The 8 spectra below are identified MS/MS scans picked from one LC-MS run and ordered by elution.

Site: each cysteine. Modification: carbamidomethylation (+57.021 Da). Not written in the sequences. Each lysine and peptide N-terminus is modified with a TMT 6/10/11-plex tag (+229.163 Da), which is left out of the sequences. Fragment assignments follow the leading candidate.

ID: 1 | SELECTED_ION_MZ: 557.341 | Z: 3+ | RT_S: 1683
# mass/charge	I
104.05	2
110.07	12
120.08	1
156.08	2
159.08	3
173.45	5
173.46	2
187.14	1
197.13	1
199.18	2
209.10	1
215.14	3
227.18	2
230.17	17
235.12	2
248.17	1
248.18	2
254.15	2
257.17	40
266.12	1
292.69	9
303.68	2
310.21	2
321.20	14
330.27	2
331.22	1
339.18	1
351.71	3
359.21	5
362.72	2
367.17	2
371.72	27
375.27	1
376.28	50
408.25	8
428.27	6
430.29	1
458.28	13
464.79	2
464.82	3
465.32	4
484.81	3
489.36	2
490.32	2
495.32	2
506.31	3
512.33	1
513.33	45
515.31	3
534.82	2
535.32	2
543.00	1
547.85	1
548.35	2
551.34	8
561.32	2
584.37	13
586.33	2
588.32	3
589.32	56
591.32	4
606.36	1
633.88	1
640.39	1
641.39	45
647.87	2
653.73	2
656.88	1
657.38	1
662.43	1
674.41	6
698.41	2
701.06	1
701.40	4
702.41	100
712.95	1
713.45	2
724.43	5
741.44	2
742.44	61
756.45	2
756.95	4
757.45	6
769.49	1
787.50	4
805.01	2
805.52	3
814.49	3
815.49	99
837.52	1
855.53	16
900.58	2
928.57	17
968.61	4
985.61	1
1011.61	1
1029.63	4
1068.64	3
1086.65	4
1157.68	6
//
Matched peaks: 104.05 immonium M; 110.07 immonium H; 159.08 int TG; 187.14 int IT-CO; 197.13 int IT-H2O; 199.18 int IL-CO; 209.10 int AH; 215.14 int IT; 227.18 int IL; 230.17 cleaved tag; 257.17 y2²⁺; 266.12 int GAH; 292.69 y3²⁺; 321.20 y4²⁺; 331.22 a1; 359.21 b1; 362.72 y5-H2O²⁺; 367.17 int TGAH; 371.72 y5²⁺; 376.28 y1; 428.27 y6²⁺; 430.29 a2; 458.28 b2; 484.81 y7²⁺; 495.32 y2-H2O; 513.33 y2; 551.34 parent-H2O³⁺; 561.32 a3; 584.37 y3; 589.32 b3; 641.39 y4; 647.87 b10²⁺; 674.41 a4; 702.41 b4; 724.43 y5-H2O; 742.44 y5; 787.50 a5; 815.49 b5; 837.52 y6-H2O; 855.53 y6; 900.58 a6; 928.57 b6; 968.61 y7; 1011.61 b7-H2O; 1029.63 b7; 1068.64 b8-H2O; 1086.65 b8; 1157.68 b9
Peptide call: EVMILITGAHK (prob. 99%)

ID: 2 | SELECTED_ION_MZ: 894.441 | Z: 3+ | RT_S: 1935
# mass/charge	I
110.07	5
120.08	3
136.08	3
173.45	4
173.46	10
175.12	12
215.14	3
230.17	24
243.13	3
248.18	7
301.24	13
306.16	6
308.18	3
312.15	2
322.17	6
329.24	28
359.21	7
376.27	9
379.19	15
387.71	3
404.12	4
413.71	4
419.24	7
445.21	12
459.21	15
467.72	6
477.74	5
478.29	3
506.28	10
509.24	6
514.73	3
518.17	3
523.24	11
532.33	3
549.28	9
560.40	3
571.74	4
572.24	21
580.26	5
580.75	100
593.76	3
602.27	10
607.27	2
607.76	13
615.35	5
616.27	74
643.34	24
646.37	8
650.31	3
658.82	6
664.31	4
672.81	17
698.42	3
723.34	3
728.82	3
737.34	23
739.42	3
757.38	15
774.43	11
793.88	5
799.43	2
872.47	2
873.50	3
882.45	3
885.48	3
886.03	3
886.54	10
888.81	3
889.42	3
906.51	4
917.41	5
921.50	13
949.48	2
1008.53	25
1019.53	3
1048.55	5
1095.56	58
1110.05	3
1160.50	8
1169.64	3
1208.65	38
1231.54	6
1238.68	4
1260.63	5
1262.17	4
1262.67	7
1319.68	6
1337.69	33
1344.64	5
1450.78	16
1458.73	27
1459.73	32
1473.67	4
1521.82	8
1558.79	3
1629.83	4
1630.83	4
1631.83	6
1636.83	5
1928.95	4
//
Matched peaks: 110.07 immonium H; 120.08 immonium F; 175.12 y1; 215.14 int LE-CO; 230.17 cleaved tag; 243.13 int LE; 306.16 y2; 322.17 b3²⁺; 359.21 b1; 379.19 b4²⁺; 404.12 int CQD; 419.24 y3; 459.21 b5²⁺; 478.29 a2; 506.28 b2; 514.73 b6-NH3²⁺; 518.17 int NCQD; 523.24 b6²⁺; 532.33 y4; 571.74 b7-H2O²⁺; 572.24 b7-NH3²⁺; 580.75 b7²⁺; 607.27 b8-H2O²⁺; 607.76 b8-NH3²⁺; 615.35 a3; 616.27 b8²⁺; 643.34 b3; 646.37 y5; 664.31 b9-NH3²⁺; 672.81 b9²⁺; 728.82 b10-NH3²⁺; 737.34 b10²⁺; 757.38 b4; 774.43 y6; 793.88 b11²⁺; 889.42 a5; 917.41 b5; 921.50 y7; 1008.53 y8; 1095.56 y9; 1160.50 b7; 1208.65 y10; 1231.54 b8; 1319.68 y11-H2O; 1337.69 y11; 1450.78 y12; 1473.67 b10; 1521.82 y13; 1636.83 y14
Peptide call: EFHNCQDALELSSFQNIIMR (prob. 99%)

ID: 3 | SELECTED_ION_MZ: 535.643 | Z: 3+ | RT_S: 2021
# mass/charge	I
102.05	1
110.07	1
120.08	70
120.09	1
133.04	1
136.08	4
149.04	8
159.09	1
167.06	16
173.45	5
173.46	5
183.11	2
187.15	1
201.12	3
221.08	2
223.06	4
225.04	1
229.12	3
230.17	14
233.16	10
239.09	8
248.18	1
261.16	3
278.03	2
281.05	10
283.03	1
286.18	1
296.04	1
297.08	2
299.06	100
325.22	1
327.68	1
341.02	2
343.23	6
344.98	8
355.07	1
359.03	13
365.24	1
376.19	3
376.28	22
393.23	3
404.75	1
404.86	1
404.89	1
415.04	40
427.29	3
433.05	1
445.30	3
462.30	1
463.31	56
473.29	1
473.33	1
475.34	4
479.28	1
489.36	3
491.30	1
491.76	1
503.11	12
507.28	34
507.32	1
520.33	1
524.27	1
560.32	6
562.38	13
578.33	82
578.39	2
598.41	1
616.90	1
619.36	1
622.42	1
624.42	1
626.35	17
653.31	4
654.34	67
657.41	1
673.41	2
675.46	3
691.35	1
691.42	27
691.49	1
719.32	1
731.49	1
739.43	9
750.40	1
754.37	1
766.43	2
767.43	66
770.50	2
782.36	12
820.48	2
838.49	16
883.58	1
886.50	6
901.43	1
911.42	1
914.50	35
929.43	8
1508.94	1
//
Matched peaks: 120.08 immonium F; 136.08 immonium Y; 201.12 int LD-CO; 229.12 int LD; 230.17 cleaved tag; 233.16 int FL-CO; 261.16 int FL; 365.24 a1; 376.19 int FLD; 376.28 y1; 393.23 b1; 445.30 y2-H2O; 463.31 y2; 479.28 a2; 507.28 b2; 560.32 y3-H2O; 578.33 y3; 626.35 a3; 654.34 b3; 673.41 y4-H2O; 691.42 y4; 739.43 a4; 750.40 b4-NH3; 767.43 b4; 820.48 y5-H2O; 838.49 y5; 886.50 a5; 914.50 b5
Peptide call: YNFLFLDSK (prob. 99%)

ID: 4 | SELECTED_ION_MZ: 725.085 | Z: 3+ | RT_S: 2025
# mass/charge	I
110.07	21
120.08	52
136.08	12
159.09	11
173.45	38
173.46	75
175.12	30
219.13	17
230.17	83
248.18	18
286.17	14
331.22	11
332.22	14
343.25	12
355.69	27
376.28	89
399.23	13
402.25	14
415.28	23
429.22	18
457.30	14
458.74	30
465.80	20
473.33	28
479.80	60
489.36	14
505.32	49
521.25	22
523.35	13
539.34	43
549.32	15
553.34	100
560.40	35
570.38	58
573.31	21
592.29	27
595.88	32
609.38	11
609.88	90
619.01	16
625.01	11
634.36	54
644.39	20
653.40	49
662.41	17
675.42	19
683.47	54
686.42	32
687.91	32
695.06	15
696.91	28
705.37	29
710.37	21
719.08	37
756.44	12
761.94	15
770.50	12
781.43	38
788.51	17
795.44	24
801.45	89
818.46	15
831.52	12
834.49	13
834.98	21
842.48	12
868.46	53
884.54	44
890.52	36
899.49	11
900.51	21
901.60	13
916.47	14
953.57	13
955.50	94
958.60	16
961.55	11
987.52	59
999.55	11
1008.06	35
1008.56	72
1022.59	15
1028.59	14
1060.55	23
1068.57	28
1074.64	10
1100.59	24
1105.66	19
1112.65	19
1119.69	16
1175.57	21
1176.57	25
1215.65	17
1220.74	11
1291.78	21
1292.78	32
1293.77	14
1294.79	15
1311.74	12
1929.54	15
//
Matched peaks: 120.08 immonium F; 230.17 cleaved tag; 376.28 y1; 415.28 b3²⁺; 479.80 b4²⁺; 505.32 y2; 553.34 b5²⁺; 609.88 b6²⁺; 634.36 y3; 644.39 b7-H2O²⁺; 653.40 b7²⁺; 687.91 b8-H2O²⁺; 696.91 b8²⁺; 719.08 parent-H2O³⁺; 781.43 y4; 868.46 y5; 899.49 b11²⁺; 955.50 y6; 958.60 b4; 1068.57 y7; 1105.66 b5; 1215.65 y8
Peptide call: KIEEFLSSFEEK (prob. 99%)

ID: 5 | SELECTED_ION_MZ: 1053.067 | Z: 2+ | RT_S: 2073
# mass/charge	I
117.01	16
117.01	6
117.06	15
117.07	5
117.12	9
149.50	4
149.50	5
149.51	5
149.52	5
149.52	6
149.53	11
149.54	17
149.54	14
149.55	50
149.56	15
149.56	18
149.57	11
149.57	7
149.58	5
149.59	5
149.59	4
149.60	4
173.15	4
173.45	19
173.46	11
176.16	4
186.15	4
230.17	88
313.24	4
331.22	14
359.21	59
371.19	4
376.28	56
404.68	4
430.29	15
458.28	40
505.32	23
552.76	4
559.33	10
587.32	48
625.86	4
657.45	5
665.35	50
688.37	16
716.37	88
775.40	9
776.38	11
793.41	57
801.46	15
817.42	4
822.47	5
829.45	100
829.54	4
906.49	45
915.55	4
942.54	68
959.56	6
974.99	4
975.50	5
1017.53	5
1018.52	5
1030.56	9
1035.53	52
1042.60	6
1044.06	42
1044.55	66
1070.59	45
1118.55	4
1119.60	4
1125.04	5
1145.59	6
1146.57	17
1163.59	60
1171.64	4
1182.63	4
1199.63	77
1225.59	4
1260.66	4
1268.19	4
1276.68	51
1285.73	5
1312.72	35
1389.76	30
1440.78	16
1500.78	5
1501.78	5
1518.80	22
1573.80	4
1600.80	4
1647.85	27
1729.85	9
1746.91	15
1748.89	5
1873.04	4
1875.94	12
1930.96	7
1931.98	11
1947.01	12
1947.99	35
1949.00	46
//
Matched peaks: 230.17 cleaved tag; 331.22 a1; 359.21 b1; 371.19 int LQE; 376.28 y1; 430.29 a2; 458.28 b2; 505.32 y2; 559.33 a3; 587.32 b3; 665.35 y3; 688.37 a4; 716.37 b4; 775.40 y4-H2O; 776.38 y4-NH3; 793.41 y4; 801.46 a5; 829.45 b5; 906.49 y5; 942.54 b6; 1017.53 y6-H2O; 1035.53 y6; 1042.60 a7; 1044.06 parent-H2O²⁺; 1044.55 parent-NH3²⁺; 1070.59 b7; 1145.59 y7-H2O; 1146.57 y7-NH3; 1163.59 y7; 1171.64 a8; 1199.63 b8; 1276.68 y8; 1312.72 b9; 1389.76 y9; 1440.78 b10; 1501.78 y10-NH3; 1518.80 y10; 1600.80 b11; 1647.85 y11; 1729.85 b12; 1746.91 y12
Peptide call: EVEELLQEIQCEK (prob. 99%)

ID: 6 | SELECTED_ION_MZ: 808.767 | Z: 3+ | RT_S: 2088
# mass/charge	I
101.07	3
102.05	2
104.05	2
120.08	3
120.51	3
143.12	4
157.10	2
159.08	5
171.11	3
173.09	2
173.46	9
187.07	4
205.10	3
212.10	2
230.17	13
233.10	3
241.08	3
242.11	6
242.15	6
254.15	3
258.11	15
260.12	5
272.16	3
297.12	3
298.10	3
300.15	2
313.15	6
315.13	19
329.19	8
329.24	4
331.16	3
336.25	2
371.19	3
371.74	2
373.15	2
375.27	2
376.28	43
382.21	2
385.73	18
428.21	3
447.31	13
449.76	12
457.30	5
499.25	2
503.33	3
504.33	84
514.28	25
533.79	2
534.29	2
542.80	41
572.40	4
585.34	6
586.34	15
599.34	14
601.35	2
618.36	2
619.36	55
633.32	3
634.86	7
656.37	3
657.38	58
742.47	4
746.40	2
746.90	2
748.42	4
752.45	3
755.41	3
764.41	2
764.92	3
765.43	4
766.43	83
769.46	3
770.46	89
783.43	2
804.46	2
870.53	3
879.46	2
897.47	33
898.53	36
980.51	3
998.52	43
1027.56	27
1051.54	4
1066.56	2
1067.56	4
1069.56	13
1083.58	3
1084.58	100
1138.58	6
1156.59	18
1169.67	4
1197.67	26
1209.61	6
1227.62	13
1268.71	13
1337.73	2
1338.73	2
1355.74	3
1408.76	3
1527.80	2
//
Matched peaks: 101.07 immonium Q; 102.05 immonium E; 104.05 immonium M; 120.08 immonium F; 143.12 int GI-CO; 159.08 int AS; 171.11 int GI; 173.09 int AT; 187.07 int EG; 205.10 int TM-CO; 230.17 cleaved tag; 233.10 int TM; 242.11 int SAT-H2O; 242.15 int IQ; 254.15 int IAS-H2O; 258.11 int QE; 260.12 int SAT; 272.16 int IAS; 297.12 int QEG-H2O; 300.15 int EGI; 315.13 int QEG; 329.24 b1; 331.16 int ASAT; 371.19 int IQE; 376.28 y1; 428.21 int IQEG; 447.31 y2; 457.30 b2; 504.33 y3; 586.34 b3; 601.35 y4-H2O; 619.36 y4; 657.38 b4; 742.47 a5; 748.42 y5-H2O; 752.45 b5-H2O; 766.43 y5; 770.46 b5; 879.46 y6-H2O; 897.47 y6; 980.51 y7-H2O; 998.52 y7; 1027.56 b7; 1051.54 y8-H2O; 1067.56 b8-NH3; 1069.56 y8; 1084.58 b8; 1138.58 y9-H2O; 1156.59 y9; 1169.67 a9; 1197.67 b9; 1209.61 y10-H2O; 1227.62 y10; 1268.71 b10; 1337.73 b11-H2O; 1338.73 b11-H2O M+1; 1355.74 b11; 1408.76 b12-H2O
Peptide call: VQEAIQEGIASATMFDGAK (prob. 99%)

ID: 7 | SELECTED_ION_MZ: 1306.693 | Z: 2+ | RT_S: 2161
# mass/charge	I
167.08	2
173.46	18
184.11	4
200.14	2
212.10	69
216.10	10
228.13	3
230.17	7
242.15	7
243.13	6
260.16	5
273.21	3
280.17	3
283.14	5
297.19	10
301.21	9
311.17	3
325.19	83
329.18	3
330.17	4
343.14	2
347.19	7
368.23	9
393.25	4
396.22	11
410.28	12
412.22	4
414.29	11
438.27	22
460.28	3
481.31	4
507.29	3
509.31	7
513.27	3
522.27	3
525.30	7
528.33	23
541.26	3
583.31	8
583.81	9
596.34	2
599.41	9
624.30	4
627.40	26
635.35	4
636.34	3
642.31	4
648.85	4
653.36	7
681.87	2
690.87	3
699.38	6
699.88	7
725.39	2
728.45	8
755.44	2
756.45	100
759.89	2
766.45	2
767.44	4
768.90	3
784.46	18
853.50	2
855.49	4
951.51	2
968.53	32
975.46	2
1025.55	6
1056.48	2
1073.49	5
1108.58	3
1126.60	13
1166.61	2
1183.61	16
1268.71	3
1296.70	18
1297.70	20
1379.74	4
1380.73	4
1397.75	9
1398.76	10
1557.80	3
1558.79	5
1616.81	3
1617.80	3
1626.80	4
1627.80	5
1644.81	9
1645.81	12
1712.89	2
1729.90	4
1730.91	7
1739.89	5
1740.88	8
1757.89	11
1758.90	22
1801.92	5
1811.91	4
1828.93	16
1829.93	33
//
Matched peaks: 184.11 int PN-CO; 200.14 int LN-CO; 212.10 int PN; 216.10 int SQ; 228.13 int LN; 230.17 cleaved tag; 242.15 y2-H2O; 243.13 y2-NH3; 260.16 y2; 273.21 a1; 283.14 int APN; 301.21 b1; 325.19 int PNI; 329.18 y3-H2O; 330.17 y3-NH3; 347.19 y3; 396.22 int LAPN; 414.29 b2; 438.27 int PNII; 460.28 y4; 525.30 int PNIIS; 528.33 b3; 541.26 int PDGTGL; 599.41 a4; 627.40 b4; 653.36 int PNIISQ; 728.45 a5; 756.45 b5; 766.45 y7-H2O; 784.46 y7; 853.50 b6; 855.49 y8; 968.53 b7; 1025.55 b8; 1108.58 b9-H2O; 1126.60 b9; 1183.61 b10; 1268.71 a11; 1296.70 b11; 1297.70 b11 M+1; 1379.74 b12-H2O; 1380.73 b12-NH3; 1397.75 b12; 1398.76 b12 M+1; 1616.81 a14; 1617.80 a14 M+1; 1626.80 b14-H2O; 1627.80 b14-H2O M+1; 1644.81 b14; 1645.81 b14 M+1; 1729.90 a15; 1730.91 a15 M+1; 1739.89 b15-H2O; 1740.88 b15-H2O M+1; 1757.89 b15; 1758.90 b15 M+1; 1811.91 b16-NH3; 1828.93 b16; 1829.93 b16 M+1
Peptide call: ALNVEPDGTGLTCSLAPNIISQL (prob. 99%)

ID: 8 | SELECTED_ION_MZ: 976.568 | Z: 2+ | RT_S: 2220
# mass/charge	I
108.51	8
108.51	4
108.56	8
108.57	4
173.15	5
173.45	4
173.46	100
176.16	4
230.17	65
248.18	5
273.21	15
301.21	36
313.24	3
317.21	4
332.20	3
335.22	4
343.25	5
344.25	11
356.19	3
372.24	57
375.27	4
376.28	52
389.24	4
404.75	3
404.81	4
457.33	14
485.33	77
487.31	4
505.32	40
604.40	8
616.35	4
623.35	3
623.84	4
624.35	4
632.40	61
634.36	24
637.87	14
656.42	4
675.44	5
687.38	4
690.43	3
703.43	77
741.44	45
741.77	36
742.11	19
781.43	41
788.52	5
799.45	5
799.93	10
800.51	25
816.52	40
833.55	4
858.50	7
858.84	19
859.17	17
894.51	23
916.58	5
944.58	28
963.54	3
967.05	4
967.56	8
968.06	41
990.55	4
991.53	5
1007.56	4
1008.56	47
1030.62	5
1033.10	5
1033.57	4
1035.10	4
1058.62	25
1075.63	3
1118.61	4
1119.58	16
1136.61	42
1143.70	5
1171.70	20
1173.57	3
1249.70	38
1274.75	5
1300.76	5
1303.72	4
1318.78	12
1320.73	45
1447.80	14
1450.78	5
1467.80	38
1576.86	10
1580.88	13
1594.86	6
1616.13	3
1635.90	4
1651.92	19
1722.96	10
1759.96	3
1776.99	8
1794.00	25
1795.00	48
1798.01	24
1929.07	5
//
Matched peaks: 230.17 cleaved tag; 273.21 a1; 301.21 b1; 332.20 int ALF; 344.25 a2; 356.19 int LQN; 372.24 b2; 376.28 y1; 457.33 a3; 485.33 b3; 487.31 y2-H2O; 505.32 y2; 604.40 a4; 616.35 y3-H2O; 632.40 b4; 634.36 y3; 675.44 a5; 703.43 b5; 781.43 y4; 788.52 a6; 816.52 b6; 894.51 y5; 916.58 a7; 944.58 b7; 967.56 parent-H2O²⁺; 968.06 parent-NH3²⁺; 990.55 y6-H2O; 991.53 y6-NH3; 1008.56 y6; 1030.62 a8; 1058.62 b8; 1118.61 y7-H2O; 1119.58 y7-NH3; 1136.61 y7; 1143.70 a9; 1171.70 b9; 1249.70 y8; 1300.76 b10-H2O; 1303.72 y9-NH3; 1318.78 b10; 1320.73 y9; 1450.78 y10-NH3; 1467.80 y10; 1576.86 b12; 1580.88 y11; 1651.92 y12
Peptide call: AALFALQNLFEEK (prob. 99%)

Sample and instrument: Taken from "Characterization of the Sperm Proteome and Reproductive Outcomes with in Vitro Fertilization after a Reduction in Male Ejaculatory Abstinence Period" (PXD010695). Organism: Homo sapiens. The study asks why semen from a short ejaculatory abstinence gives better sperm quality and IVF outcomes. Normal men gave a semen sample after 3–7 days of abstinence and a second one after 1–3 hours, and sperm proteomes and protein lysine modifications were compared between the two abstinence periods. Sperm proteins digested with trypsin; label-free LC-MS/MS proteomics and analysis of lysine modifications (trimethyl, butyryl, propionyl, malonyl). Conditions of this sample: material: sperm from semen; clinical group: normal. The sample was digested using trypsin. Spectra from Orbitrap Fusion, fragmentation method HCD.